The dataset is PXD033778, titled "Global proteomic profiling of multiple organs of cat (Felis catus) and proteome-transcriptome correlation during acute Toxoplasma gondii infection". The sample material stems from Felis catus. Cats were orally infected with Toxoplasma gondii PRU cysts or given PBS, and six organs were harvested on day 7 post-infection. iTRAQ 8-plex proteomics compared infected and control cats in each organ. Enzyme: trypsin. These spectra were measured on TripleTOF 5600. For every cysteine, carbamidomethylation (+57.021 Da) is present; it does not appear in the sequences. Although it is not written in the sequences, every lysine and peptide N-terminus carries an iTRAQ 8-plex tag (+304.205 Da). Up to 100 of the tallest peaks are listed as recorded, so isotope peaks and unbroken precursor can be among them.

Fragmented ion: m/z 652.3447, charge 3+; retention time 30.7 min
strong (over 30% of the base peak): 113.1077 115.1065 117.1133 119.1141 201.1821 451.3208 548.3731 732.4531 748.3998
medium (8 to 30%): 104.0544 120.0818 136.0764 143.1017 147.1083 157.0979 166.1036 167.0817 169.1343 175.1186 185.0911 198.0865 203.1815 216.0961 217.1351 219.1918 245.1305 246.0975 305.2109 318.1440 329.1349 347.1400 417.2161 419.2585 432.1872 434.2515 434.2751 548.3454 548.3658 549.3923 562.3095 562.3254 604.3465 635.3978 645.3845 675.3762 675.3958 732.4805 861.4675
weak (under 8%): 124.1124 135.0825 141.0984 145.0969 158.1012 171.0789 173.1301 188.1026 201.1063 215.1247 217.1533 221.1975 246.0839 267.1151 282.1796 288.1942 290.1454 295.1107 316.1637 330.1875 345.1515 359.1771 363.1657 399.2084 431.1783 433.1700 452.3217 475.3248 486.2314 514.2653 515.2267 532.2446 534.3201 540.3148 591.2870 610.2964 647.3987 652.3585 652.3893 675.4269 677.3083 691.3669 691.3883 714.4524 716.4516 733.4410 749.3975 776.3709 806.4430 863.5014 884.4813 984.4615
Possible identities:
- EQLMNSSLGSGTASLR (99%)
Error: +1.3 ppm
Bond coverage: 9 of 15
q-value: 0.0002
Residues whose order the peaks leave open: N5-S7, G11-L15
Peaks accounted for: [(175.1186, "y1+"), (604.3465, "y6+"), (691.3669, "y7+"), (748.3998, "y8+"), (861.4675, "y9+"), (434.2515, "b1+"), (562.3095, "b2+"), (675.3958, "b3+"), (806.4430, "b4+"), (215.1247, "y4-NH3++"), (534.3201, "a2+"), (647.3987, "a3+"), (104.0544, "Imm-M"), (305.2109, "cleaved tag"), (113.1077, "reporter ion"), (115.1065, "reporter ion"), (117.1133, "reporter ion"), (119.1141, "reporter ion"), (749.3975, "y8+ M+1")]